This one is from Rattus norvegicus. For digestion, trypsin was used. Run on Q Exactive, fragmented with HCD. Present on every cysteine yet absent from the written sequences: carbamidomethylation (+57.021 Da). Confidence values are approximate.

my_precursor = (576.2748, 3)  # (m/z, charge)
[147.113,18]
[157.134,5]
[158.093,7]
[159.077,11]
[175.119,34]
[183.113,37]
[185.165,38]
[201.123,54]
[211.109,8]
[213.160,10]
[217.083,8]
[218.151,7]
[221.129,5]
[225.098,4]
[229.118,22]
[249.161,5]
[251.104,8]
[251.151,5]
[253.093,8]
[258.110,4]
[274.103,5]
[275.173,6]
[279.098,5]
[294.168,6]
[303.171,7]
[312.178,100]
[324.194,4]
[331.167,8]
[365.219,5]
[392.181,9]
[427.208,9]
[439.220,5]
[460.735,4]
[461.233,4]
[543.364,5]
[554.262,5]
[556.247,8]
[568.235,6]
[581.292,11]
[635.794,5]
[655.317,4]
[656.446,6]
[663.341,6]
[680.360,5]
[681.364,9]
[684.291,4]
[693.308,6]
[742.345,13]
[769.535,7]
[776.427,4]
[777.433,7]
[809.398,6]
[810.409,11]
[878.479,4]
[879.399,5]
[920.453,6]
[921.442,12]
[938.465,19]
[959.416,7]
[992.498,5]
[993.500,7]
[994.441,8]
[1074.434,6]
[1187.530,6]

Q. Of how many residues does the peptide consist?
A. 14 residues.

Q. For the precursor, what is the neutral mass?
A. (m/z − 1.00728) × 3 = 1725.803 Da.

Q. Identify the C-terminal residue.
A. Arginine, written R.

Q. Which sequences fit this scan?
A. EVLDYIDHSVEN(+0.98)HR
Chance of being right: 99%

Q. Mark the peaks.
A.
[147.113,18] [?]
[157.134,5] [?]
[158.093,7] [y1-17]
[159.077,11] [?]
[175.119,34] [y1]
[183.113,37] [?]
[185.165,38] [int(VL-28)]
[201.123,54] [a2]
[211.109,8] [b2-18]
[213.160,10] [int(VL)]
[217.083,8] [?]
[218.151,7] [?]
[221.129,5] [?]
[225.098,4] [int(HS)]
[229.118,22] [b2]
[249.161,5] [?]
[251.104,8] [int(DY-28)]
[251.151,5] [?]
[253.093,8] [int(DH)]
[258.110,4] [?]
[274.103,5] [?]
[275.173,6] [?]
[279.098,5] [int(DY)]
[294.168,6] [y2-18]
[303.171,7] [?]
[312.178,100] [y2]
[324.194,4] [b3-18]
[331.167,8] [?]
[365.219,5] [?]
[392.181,9] [int(LDY)]
[427.208,9] [y3]
[439.220,5] [b4-18]
[460.735,4] [?]
[461.233,4] [?]
[543.364,5] [?]
[554.262,5] [y9^2]
[556.247,8] [y4]
[568.235,6] [?]
[581.292,11] [?]
[635.794,5] [y10^2]
[655.317,4] [y5]
[656.446,6] [?]
[663.341,6] [?]
[680.360,5] [?]
[681.364,9] [?]
[684.291,4] [?]
[693.308,6] [y11^2]
[742.345,13] [y6]
[769.535,7] [?]
[776.427,4] [?]
[777.433,7] [?]
[809.398,6] [?]
[810.409,11] [?]
[878.479,4] [?]
[879.399,5] [y7]
[920.453,6] [?]
[921.442,12] [?]
[938.465,19] [?]
[959.416,7] [?]
[992.498,5] [?]
[993.500,7] [?]
[994.441,8] [y8]
[1074.434,6] [?]
[1187.530,6] [?]

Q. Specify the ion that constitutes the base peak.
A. You are looking at y2 at m/z 312.178, which corresponds to the last 2 residues (HR), charge 1+.

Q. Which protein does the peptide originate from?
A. Cytochrome P450 2B3 (Cyp2b3, P13107), residues 240 to 253.

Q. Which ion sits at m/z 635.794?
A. Peak at m/z 635.794, assigned y10^2: the last 10 residues (YIDHSVENHR), charge 2+.

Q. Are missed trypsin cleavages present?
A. No missed cleavages.